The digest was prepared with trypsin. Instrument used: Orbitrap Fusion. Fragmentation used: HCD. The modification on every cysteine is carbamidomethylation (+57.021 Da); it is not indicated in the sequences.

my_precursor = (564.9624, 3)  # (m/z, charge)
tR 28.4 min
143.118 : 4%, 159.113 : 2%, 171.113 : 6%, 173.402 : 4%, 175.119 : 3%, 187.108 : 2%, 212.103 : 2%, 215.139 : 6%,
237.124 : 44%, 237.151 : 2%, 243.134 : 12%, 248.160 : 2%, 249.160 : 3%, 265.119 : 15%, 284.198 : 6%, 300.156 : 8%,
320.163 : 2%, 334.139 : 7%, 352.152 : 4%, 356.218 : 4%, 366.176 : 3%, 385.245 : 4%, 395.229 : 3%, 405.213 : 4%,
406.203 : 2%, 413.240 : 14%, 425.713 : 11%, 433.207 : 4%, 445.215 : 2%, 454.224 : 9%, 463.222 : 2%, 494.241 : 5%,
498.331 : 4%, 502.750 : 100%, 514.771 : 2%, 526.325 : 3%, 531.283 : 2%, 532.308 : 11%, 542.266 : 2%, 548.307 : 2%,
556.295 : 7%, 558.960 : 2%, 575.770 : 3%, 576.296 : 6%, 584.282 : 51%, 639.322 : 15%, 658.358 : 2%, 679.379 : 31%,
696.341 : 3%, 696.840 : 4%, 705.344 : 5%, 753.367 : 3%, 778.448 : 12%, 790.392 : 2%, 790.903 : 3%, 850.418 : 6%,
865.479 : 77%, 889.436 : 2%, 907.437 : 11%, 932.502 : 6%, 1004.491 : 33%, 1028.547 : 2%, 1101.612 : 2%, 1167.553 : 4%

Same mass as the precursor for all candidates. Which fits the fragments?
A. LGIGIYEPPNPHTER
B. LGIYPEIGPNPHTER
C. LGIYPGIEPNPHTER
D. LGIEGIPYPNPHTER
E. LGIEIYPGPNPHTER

Answer: E

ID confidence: firm
Fragment assignments:
143.118 a2
171.113 b2
175.119 y1
212.103 int PN
215.139 int IE-CO
243.134 int IE
284.198 b3
300.156 int GIE
320.163 y5++
356.218 int IEI
366.176 int PGPN
385.245 a4
395.229 b4-H2O
405.213 y3
413.240 b4
425.713 y7++
445.215 y8-H2O++
454.224 y8++
494.241 y9-NH3++
498.331 a5
502.750 y9++
526.325 b5
542.266 y4
558.960 p-H2O+++
575.770 y10-NH3++
584.282 y10++
639.322 y5
696.341 y12-H2O++
696.840 y12-H2O++ iso1
705.344 y12++
753.367 y6
790.392 y14++
850.418 y7
889.436 y8-H2O
907.437 y8
1004.491 y9
1167.553 y10